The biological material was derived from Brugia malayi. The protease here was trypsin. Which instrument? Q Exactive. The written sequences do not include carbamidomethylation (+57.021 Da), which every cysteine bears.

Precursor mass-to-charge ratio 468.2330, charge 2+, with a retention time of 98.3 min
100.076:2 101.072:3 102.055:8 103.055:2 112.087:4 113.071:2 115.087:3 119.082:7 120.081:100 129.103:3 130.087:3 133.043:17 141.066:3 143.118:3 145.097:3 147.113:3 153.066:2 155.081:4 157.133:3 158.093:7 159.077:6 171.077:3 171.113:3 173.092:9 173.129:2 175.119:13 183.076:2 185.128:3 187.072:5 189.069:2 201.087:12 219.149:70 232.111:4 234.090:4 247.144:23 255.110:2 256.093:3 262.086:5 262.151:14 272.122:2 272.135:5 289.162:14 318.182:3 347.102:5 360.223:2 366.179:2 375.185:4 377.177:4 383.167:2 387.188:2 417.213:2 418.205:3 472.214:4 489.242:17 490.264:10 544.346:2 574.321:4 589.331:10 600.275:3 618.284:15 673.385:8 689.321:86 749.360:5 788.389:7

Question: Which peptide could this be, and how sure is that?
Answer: FVAEAENR (prob. 0.99)

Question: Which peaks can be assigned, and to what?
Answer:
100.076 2 unknown
101.072 3 unknown
102.055 8 immonium E
103.055 2 unknown
112.087 4 immonium R-NH3
113.071 2 unknown
115.087 3 unknown
119.082 7 unknown
120.081 100 immonium F
129.103 3 unknown
130.087 3 unknown
133.043 17 unknown
141.066 3 unknown
143.118 3 internal VA-CO
145.097 3 unknown
147.113 3 unknown
153.066 2 unknown
155.081 4 unknown
157.133 3 unknown
158.093 7 y_1-NH3
159.077 6 unknown
171.077 3 unknown
171.113 3 internal VA
173.092 9 internal AE-CO
173.129 2 unknown
175.119 13 y_1
183.076 2 internal AE-H2O
185.128 3 unknown
187.072 5 unknown
189.069 2 unknown
201.087 12 internal AE
219.149 70 a_2
232.111 4 unknown
234.090 4 unknown
247.144 23 b_2
255.110 2 unknown
256.093 3 unknown
262.086 5 unknown
262.151 14 unknown
272.122 2 internal AEA
272.135 5 y_2-NH3
289.162 14 y_2
318.182 3 b_3
347.102 5 unknown
360.223 2 unknown
366.179 2 unknown
375.185 4 unknown
377.177 4 unknown
383.167 2 unknown
387.188 2 unknown
417.213 2 unknown
418.205 3 y_3
472.214 4 y_4-NH3
489.242 17 y_4
490.264 10 unknown
544.346 2 unknown
574.321 4 unknown
589.331 10 unknown
600.275 3 y_5-H2O
618.284 15 y_5
673.385 8 unknown
689.321 86 y_6
749.360 5 unknown
788.389 7 y_7

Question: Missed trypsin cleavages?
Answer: Zero.

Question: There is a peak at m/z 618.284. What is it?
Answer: m/z 618.284 is y_5: the last 5 residues (EAENR), charge 1+.

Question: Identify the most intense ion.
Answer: The peak at m/z 120.081 is assigned to immonium F, which represents the immonium ion of phenylalanine.